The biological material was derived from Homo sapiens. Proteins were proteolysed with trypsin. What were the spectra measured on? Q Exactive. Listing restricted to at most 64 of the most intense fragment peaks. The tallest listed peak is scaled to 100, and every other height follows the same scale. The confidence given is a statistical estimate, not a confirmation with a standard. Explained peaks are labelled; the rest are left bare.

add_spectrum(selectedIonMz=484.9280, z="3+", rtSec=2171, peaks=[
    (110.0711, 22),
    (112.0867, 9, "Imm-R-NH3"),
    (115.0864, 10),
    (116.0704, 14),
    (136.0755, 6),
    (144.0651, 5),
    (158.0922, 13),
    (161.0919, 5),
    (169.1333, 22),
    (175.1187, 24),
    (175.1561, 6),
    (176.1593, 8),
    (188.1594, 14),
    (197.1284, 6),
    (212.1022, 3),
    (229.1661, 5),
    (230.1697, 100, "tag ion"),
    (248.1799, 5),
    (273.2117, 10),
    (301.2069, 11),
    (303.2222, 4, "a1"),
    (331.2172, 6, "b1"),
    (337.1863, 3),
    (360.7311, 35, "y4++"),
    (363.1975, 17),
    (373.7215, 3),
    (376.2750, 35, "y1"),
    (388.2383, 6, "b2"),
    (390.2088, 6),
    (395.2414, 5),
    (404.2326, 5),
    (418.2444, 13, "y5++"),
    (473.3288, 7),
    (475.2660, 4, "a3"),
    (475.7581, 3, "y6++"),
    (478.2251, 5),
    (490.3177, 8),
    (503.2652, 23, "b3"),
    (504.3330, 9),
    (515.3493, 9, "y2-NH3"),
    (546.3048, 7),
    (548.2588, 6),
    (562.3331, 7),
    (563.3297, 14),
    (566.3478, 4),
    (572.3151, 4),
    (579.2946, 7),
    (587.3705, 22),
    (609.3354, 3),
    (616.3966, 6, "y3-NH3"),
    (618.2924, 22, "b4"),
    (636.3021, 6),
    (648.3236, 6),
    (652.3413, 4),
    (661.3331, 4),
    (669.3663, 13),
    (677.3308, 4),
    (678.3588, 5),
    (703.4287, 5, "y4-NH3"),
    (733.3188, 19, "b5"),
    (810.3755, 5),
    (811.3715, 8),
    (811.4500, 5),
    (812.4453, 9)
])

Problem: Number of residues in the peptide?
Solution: The peptide is 9 residues long.

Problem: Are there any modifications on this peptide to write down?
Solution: Yes (a TMT 6/10/11-plex tag on the N-terminus, deamidation on N5 and a TMT 6/10/11-plex tag on K9).

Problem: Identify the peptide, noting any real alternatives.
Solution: (tmt)-TGDDN(deam)STRK(tmt), probability 99%

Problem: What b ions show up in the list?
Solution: b1, b2, b3, b4 and b5.

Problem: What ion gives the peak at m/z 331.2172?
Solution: At m/z 331.2172: b1, corresponding to the first residue (T), charge 1+.

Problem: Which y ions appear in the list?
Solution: y1, y4, y5 and y6.